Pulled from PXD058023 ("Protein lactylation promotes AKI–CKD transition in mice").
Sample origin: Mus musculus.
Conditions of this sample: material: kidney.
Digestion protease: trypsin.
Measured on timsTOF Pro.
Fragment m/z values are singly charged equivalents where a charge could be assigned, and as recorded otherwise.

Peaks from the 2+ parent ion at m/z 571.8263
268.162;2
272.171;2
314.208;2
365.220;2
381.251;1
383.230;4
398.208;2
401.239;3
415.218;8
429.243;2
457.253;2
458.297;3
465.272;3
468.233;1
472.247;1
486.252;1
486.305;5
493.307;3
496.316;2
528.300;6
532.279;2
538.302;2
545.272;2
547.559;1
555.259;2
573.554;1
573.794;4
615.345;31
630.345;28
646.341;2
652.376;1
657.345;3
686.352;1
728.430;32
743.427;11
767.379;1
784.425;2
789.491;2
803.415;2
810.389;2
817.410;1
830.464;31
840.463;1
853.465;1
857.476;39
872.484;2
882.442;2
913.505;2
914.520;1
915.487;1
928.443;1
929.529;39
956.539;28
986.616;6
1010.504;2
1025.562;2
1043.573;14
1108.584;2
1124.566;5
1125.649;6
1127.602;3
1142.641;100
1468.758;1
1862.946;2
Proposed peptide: VSVEIEK(hib)PR (90%)
Calculated mass: 1141.6343 Da
Matched intensity: 58%
Bonds covered: 7 of 8
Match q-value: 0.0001
Taxon: Mus musculus
Interpreted peaks:
p 1142.64
y6 857.48
y5 728.43
y4 615.35
y7 956.54
y8 1043.57
b4 415.22
b5 528.30
y3 486.31
b6 657.35
y2 272.17
y6 2+ 429.24
y8-H2O 1025.56
b3-H2O 268.16
b7-H2O 853.47